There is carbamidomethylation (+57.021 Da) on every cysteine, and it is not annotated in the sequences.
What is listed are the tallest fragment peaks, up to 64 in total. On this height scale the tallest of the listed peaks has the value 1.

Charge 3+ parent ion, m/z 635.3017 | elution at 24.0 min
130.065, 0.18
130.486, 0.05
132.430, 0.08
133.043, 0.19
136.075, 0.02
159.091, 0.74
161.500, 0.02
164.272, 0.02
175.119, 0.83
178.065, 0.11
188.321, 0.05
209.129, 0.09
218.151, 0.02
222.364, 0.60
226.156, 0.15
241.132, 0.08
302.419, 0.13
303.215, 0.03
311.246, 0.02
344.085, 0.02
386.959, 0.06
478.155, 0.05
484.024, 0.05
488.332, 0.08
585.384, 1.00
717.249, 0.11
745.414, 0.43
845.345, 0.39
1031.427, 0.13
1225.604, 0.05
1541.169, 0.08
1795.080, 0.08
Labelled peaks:
y5+	585.384
y1+	175.119
immonium W	159.091
y6+	745.414
b7+	845.345
immonium C(cam)	133.043
b2+	226.156
b8+	1031.427
internal PECQSD	717.249
b2-NH3+	209.129
y4+	488.332
y2+	303.215
Putative peptide: KPECQSDWQCPGKKR, 0.98
PTMs: only the fixed ones
Calculated mass: 1902.8829 Da
Precursor error: +0.2 ppm
Measured neutral mass: 1902.883 Da

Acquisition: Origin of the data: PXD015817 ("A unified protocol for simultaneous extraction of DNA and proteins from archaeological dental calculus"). The biological source of the sample is Homo sapiens. The sample: material: archaeological dental calculus. Proteolytic enzyme: trypsin. The mass spectrometer used for acquisition was Q Exactive.